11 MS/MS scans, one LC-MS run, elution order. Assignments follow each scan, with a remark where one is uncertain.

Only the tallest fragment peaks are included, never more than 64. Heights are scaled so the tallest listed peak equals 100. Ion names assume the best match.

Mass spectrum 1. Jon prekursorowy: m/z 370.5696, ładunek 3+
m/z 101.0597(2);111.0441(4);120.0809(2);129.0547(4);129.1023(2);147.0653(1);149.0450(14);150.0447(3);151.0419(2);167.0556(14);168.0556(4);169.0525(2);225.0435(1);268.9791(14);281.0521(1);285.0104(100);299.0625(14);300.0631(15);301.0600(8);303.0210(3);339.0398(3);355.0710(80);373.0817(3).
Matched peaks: 120.0809 [immonium F]
Candidates: {"RPKHVVVKF": 0.60}

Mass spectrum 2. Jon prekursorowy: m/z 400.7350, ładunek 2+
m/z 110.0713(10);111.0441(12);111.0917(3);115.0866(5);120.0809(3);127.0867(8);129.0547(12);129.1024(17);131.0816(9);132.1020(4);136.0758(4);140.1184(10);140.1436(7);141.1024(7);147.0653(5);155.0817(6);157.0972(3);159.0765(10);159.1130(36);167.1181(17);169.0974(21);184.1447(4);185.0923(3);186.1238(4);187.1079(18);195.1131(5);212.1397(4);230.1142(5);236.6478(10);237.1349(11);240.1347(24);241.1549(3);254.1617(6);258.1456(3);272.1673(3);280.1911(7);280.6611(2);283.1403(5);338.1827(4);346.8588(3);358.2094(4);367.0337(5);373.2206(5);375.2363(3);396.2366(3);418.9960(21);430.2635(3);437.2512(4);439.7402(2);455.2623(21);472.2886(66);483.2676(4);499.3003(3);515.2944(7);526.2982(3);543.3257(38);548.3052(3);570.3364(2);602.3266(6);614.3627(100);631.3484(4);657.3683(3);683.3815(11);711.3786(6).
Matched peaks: 375.2363 [y3]; 472.2886 [y4]; 236.6478 [y4 2+]; 543.3257 [y5]; 272.1673 [y5 2+]; 614.3627 [y6]; 187.1079 [b2]; 258.1456 [b3]; 683.3815 [b7]; 358.2094 [y3-NH3]; 455.2623 [y4-NH3]; 526.2982 [y5-NH3]; 169.0974 [b2-H2O]; 240.1347 [b3-H2O]; 159.1130 [a2]; 131.0816 [internal SA-CO]; 159.0765 [internal SA]; 230.1142 [internal SAA]; 254.1617 [internal PR]; 396.2366 [internal AAPR]
Candidates: {"VSAAPRTV": 0.98}

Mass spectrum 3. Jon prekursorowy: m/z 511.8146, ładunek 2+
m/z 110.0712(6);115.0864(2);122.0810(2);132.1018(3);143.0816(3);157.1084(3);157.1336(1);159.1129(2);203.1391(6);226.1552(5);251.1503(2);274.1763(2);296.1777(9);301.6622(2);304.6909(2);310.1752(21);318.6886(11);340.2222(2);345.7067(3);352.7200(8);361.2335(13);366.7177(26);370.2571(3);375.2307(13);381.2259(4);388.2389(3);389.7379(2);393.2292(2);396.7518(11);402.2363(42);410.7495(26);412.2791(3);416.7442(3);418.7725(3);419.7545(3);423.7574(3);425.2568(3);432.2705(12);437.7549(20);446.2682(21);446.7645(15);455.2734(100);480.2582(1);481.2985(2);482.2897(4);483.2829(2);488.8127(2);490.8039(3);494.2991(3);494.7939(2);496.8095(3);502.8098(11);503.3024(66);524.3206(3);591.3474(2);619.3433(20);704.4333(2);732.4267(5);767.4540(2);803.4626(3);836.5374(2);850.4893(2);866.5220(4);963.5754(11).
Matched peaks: 132.1018 [y1]; 203.1391 [y2]; 274.1763 [y3]; 524.3206 [y5]; 767.4540 [y7]; 866.5220 [y8]; 412.2791 [b3]; 318.6886 [b5 2+]; 375.2307 [b6 2+]; 410.7495 [b7 2+]; 446.2682 [b8 2+]; 481.2985 [b4-H2O]; 619.3433 [b5-NH3]; 310.1752 [b5-NH3 2+]; 732.4267 [b6-NH3]; 366.7177 [b6-NH3 2+]; 803.4626 [b7-NH3]; 402.2363 [b7-NH3 2+]; 437.7549 [b8-NH3 2+]; 502.8098 [precursor-H2O 2+]; 503.3024 [precursor-NH3 2+]; 115.0864 [internal AA-CO]; 143.0816 [internal AA]; 251.1503 [internal HL]; 110.0712 [immonium H]
Candidates: {"RVRSHLAAL": 0.99}

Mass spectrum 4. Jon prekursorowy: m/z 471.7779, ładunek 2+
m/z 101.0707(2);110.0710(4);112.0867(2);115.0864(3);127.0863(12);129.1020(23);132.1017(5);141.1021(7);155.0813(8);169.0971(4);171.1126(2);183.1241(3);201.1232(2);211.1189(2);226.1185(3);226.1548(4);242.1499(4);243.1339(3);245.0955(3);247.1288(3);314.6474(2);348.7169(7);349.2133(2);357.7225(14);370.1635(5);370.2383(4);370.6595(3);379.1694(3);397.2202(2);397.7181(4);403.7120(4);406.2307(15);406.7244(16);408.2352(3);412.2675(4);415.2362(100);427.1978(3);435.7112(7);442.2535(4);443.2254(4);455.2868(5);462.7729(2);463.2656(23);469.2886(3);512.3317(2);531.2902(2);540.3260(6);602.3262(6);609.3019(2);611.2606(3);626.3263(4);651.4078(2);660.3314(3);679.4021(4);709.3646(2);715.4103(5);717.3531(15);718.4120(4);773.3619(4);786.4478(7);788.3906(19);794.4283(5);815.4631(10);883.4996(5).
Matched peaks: 132.1017 [y1]; 247.1288 [y2]; 531.2902 [y5]; 602.3262 [y6]; 715.4103 [y7]; 786.4478 [y8]; 412.2675 [b4]; 469.2886 [b5]; 540.3260 [b6]; 348.7169 [b7 2+]; 406.2307 [b8 2+]; 211.1189 [b2-NH3]; 679.4021 [b7-NH3]; 794.4283 [b8-NH3]; 397.7181 [b8-NH3 2+]; 512.3317 [a6]; 462.7729 [precursor-H2O 2+]; 463.2656 [precursor-NH3 2+]; 242.1499 [internal LAG]; 112.0867 [immonium R-NH3]
Candidates: {"RALAGARDL": 0.99}

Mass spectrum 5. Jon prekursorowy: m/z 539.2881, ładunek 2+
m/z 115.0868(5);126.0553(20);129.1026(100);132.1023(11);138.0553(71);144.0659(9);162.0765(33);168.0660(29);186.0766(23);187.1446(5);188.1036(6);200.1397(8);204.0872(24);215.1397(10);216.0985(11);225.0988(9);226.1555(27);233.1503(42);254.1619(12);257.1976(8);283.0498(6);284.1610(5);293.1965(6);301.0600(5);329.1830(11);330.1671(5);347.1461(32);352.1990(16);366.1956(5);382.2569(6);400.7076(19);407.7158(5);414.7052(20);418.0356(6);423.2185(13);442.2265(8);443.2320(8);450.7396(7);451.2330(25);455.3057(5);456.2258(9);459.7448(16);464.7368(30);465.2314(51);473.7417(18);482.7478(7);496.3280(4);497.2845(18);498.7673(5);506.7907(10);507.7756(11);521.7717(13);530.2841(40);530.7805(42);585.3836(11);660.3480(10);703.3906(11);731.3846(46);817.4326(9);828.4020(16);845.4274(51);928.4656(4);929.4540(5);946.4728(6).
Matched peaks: 132.1023 [y1]; 233.1503 [y2]; 254.1619 [b2]; 382.2569 [b3]; 497.2845 [b4]; 660.3480 [b5]; 731.3846 [b6]; 366.1956 [b6 2+]; 845.4274 [b7]; 423.2185 [b7 2+]; 946.4728 [b8]; 473.7417 [b8 2+]; 215.1397 [y2-H2O]; 329.1830 [y3-H2O]; 330.1671 [y3-NH3]; 828.4020 [b7-NH3]; 414.7052 [b7-NH3 2+]; 928.4656 [b8-H2O]; 929.4540 [b8-NH3]; 464.7368 [b8-H2O 2+]; 465.2314 [b8-NH3 2+]; 703.3906 [a6]; 817.4326 [a7]; 530.2841 [precursor-H2O 2+]; 530.7805 [precursor-NH3 2+]; 188.1036 [internal NT-CO]; 216.0985 [internal NT]; 226.1555 [internal PK]
Candidates: {"RPKDYANTL": 0.99}

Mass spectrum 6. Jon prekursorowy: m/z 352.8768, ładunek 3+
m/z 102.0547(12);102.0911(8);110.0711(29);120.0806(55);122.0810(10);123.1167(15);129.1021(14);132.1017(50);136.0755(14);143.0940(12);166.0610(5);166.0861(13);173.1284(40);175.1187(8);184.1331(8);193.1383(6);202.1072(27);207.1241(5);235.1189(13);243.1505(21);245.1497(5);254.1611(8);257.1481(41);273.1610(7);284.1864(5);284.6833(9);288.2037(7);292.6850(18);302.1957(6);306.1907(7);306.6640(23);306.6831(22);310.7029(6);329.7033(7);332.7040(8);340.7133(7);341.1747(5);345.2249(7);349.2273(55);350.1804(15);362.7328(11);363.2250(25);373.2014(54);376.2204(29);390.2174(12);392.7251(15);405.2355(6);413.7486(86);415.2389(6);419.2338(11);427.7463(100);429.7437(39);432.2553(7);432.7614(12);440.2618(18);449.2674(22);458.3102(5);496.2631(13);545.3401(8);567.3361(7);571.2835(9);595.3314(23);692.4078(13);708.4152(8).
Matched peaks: 132.1017 [y1]; 415.2389 [y7 2+]; 257.1481 [b4 2+]; 306.6831 [b5 2+]; 363.2250 [b6 2+]; 427.7463 [b7 2+]; 496.2631 [b4-NH3]; 595.3314 [b5-NH3]; 708.4152 [b6-NH3]; 419.2338 [b7-NH3 2+]; 102.0547 [immonium E]
Candidates: {"RAREVIEAL": 0.99}

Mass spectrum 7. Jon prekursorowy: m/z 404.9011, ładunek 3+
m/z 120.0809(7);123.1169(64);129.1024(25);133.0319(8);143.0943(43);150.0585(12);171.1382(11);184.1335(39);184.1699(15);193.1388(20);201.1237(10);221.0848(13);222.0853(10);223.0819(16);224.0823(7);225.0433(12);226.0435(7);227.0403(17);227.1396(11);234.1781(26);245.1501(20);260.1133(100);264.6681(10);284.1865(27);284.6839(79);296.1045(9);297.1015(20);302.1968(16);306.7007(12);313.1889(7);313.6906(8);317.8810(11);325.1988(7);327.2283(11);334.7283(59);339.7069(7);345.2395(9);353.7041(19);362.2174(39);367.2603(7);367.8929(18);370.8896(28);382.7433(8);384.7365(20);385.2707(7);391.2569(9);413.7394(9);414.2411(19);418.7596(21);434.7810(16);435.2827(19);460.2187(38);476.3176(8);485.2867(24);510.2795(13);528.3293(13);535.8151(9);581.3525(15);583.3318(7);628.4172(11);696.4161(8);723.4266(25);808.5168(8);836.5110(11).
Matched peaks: 150.0585 [y1]; 723.4266 [b6]; 362.2174 [b6 2+]; 836.5110 [b7]; 418.7596 [b7 2+]; 353.7041 [b6-NH3 2+]; 808.5168 [a7]
Candidates: {"KPRNVQILNM": 0.90}

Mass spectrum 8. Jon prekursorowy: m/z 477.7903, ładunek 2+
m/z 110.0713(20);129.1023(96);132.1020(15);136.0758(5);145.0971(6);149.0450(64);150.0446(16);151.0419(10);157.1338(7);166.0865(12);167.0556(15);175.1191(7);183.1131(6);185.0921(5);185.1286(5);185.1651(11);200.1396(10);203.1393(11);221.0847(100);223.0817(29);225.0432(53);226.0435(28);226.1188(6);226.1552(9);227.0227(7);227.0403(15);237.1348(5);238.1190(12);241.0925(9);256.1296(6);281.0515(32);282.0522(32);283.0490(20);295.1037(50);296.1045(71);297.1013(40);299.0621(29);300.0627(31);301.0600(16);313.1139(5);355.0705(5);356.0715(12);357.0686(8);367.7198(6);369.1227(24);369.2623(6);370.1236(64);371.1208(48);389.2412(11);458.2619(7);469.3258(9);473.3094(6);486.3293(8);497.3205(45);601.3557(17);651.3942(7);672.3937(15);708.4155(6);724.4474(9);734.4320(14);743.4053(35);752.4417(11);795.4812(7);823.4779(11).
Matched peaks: 132.1020 [y1]; 203.1393 [y2]; 458.2619 [y5]; 369.2623 [b3]; 497.3205 [b4]; 651.3942 [b6]; 752.4417 [b7]; 823.4779 [b8]; 185.1286 [y2-H2O]; 734.4320 [b7-H2O]; 367.7198 [b7-H2O 2+]; 469.3258 [a4]; 724.4474 [a7]; 795.4812 [a8]
Candidates: {"RVLQPGTAL": 0.90}

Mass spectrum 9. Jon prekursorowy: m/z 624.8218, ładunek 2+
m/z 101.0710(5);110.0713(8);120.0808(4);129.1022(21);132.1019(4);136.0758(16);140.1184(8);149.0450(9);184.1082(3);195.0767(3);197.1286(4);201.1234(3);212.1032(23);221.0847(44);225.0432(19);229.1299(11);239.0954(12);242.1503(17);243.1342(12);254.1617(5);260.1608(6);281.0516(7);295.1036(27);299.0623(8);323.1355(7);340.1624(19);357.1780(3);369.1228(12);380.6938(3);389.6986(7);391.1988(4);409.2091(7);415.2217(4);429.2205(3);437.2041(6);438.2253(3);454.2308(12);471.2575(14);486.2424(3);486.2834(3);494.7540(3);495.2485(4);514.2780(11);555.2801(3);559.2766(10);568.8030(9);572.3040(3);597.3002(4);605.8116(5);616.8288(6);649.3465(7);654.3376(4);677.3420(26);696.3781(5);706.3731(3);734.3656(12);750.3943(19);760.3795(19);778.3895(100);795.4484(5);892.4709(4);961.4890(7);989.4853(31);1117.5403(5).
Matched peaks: 132.1019 [y1]; 260.1608 [y2]; 471.2575 [y4]; 572.3040 [y5]; 254.1617 [b2]; 514.2780 [b4]; 677.3420 [b5]; 778.3895 [b6]; 389.6986 [b6 2+]; 438.2253 [b7 2+]; 989.4853 [b8]; 495.2485 [b8 2+]; 1117.5403 [b9]; 559.2766 [b9 2+]; 242.1503 [y2-H2O]; 243.1342 [y2-NH3]; 357.1780 [y3-NH3]; 454.2308 [y4-NH3]; 555.2801 [y5-NH3]; 760.3795 [b6-H2O]; 380.6938 [b6-H2O 2+]; 429.2205 [b7-H2O 2+]; 486.2424 [b8-H2O 2+]; 486.2834 [a4]; 649.3465 [a5]; 750.3943 [a6]; 961.4890 [a8]; 184.1082 [internal PN-CO]; 212.1032 [internal PN]; 340.1624 [internal PNQ]; 101.0710 [immonium Q]; 136.0758 [immonium Y]
Candidates: {"RPPYYTPNQL": 0.99}

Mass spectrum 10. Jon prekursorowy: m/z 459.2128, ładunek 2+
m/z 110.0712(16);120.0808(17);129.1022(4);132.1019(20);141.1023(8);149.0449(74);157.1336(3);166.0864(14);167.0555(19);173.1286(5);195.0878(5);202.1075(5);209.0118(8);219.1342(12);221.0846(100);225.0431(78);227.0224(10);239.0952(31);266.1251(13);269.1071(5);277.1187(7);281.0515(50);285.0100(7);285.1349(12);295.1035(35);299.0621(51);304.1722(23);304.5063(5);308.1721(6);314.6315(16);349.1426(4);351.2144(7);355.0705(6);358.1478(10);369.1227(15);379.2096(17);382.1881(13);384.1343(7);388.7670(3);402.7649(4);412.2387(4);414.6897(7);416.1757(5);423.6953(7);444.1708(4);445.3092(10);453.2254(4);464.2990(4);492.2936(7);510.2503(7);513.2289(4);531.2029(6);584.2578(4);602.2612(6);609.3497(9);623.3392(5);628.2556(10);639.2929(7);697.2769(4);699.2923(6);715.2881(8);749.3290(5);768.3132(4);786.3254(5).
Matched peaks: 132.1019 [y1]; 219.1342 [y2]; 602.2612 [y5]; 749.3290 [y6]; 423.6953 [y7 2+]; 453.2254 [b4]; 699.2923 [b6]; 786.3254 [b7]; 414.6897 [y7-H2O 2+]; 768.3132 [b7-H2O]; 141.1023 [a2]; 110.0712 [immonium H]; 120.0808 [immonium F]
Candidates: {"APFHMDSL": 0.90}

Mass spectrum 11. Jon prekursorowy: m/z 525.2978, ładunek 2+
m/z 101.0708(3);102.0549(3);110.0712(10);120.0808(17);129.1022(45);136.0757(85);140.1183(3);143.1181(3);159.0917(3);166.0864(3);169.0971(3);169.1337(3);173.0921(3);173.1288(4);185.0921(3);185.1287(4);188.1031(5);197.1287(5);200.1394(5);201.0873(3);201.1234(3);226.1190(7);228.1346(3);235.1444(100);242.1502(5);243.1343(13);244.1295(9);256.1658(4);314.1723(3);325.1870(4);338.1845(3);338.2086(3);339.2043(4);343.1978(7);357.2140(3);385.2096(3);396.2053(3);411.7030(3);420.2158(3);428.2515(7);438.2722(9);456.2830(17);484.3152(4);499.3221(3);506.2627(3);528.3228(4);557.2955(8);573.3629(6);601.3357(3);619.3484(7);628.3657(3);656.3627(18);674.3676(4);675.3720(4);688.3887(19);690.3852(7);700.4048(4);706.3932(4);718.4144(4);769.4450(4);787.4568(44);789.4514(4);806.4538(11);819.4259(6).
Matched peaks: 573.3629 [y5]; 688.3887 [y6]; 787.4568 [y7]; 718.4144 [b6]; 789.4514 [b7]; 243.1343 [y2-H2O]; 314.1723 [y3-H2O]; 769.4450 [y7-H2O]; 700.4048 [b6-H2O]; 235.1444 [a2]; 173.0921 [internal AE-CO]; 185.1287 [internal LA]; 201.0873 [internal AE]; 244.1295 [internal DK]; 343.1978 [internal VDK]; 357.2140 [internal DKL]; 428.2515 [internal DKLA]; 456.2830 [internal VDKL]; 506.2627 [internal YVDK]; 102.0549 [immonium E]; 136.0757 [immonium Y]
Candidates: {"VYVDKLAEL": 0.98}

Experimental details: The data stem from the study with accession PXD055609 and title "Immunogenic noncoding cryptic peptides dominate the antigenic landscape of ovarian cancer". Organism: Homo sapiens. The study asks whether HLA class I presents immunogenic cryptic peptides from noncoding genomic regions in ovarian cancer. HLA-I immunopeptidomics combined with RNA sequencing was applied to five metastatic ovarian tumors, and prioritized cryptic peptides were tested for stimulation of autologous CD8+ T cells. Sample conditions: clinical group: metastatic ovarian cancer; extract: HLA class I immunopeptidome. No protease step here; the peptides were measured undigested. MS instrument: Orbitrap Eclipse | fragmentation: HCD.